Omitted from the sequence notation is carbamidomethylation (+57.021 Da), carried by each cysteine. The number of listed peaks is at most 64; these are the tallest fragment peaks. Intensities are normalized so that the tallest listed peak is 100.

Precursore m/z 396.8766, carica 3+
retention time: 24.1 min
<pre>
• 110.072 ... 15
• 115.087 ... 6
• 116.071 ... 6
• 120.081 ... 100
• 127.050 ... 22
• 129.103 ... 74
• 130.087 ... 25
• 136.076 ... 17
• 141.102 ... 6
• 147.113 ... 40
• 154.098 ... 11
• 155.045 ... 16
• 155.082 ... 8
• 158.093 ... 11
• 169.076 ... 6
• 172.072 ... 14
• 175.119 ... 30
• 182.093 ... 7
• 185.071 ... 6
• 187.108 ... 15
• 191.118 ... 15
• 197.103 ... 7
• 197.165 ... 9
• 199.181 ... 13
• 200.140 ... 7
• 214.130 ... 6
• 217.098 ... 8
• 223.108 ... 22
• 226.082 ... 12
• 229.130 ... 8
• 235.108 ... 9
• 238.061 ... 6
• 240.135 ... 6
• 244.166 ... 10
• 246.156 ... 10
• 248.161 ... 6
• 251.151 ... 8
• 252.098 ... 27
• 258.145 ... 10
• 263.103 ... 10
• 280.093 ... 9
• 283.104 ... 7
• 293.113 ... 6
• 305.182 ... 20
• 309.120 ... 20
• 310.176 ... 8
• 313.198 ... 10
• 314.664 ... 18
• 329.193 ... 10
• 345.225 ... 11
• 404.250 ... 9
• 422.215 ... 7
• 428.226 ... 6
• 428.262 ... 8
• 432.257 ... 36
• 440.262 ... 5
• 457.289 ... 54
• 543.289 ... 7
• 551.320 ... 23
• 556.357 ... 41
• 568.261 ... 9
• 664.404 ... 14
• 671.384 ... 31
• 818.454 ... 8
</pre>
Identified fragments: y1 = 147.113; y2 = 244.166; y4 = 457.289; y5 = 556.357; y6 = 671.384; y7 = 818.454; b2 = 172.072; y1-H2O = 129.103; y1-NH3 = 130.087; y4-NH3 = 440.262; b2-NH3 = 155.045; b3-NH3 = 283.104; VGR internal = 313.198; DVGR internal = 428.226; Imm-F = 120.081
Candidate peptides: {"GNQAFDVGRPK": 0.99}
PTMs: none
Formula: C51H81N17O16
Theoretical neutral mass: 1187.6047 Da
Mass error: +2.7 ppm
Bonds covered: 7 of 10
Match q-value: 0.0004
Protein match: Cation-independent mannose-6-phosphate receptor (Igf2r, Q07113)
Position in protein: 234-244
Order taken from the database: G1-N2, Q3-A4, G8-R9

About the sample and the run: This sample is of Mus musculus origin. Sample conditions: strain: C57BL/6J; material: isolated lung alveolar type 2 cells; genotype: wild type (WT/CreERT). The protease here was trypsin. The instrument in this experiment was Q Exactive HF; ions were fragmented by HCD.